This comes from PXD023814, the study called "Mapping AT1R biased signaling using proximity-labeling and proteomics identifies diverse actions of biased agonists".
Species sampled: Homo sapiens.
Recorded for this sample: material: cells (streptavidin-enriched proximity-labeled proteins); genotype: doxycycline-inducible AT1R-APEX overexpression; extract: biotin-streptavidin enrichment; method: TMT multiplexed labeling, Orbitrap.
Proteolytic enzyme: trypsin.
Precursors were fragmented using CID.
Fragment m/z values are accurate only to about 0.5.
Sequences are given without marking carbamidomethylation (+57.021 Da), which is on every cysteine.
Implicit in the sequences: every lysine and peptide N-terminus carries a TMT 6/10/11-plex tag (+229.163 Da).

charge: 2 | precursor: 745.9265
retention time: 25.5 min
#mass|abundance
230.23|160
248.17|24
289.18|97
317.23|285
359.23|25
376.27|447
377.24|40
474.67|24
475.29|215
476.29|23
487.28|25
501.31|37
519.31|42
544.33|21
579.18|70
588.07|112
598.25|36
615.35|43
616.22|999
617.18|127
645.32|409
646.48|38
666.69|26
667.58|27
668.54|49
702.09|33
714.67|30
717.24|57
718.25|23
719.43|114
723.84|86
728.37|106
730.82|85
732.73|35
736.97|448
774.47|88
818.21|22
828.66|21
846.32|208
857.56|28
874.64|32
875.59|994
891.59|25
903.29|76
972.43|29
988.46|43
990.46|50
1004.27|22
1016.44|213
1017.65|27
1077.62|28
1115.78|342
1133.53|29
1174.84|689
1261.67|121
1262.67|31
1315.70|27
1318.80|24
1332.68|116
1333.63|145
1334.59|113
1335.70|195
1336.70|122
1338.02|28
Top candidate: SPSDTEGLVK
Match confidence: 99%
Alternatives: n/a
Elemental formula: C59[13C]8H113N13[15N]2O22
Calculated monoisotopic mass: 1489.8394 Da
Matched intensity: 73%
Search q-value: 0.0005
Protein match: Myelin protein zero-like protein 1 (MPZL1, O95297)
Organism: Homo sapiens
Peak identities: 376.27 = y1; 475.29 = y2; 645.32 = y4; 774.47 = y5; 875.59 = y6; 990.46 = y7; 1077.62 = y8; 1174.84 = y9; 317.23 = b1; 501.31 = b3; 616.22 = b4; 717.24 = b5; 846.32 = b6; 903.29 = b7; 1016.44 = b8; 1115.78 = b9; 359.23 = y1-17; 857.56 = y6-18; 972.43 = y7-18; 598.25 = b4-18; 289.18 = a1; 988.46 = a8; 736.97 = p-18(2+); 377.24 = y1 M+1; 476.29 = y2 M+1; 617.18 = b4 M+1; 646.48 = y4 M+1; 718.25 = b5 M+1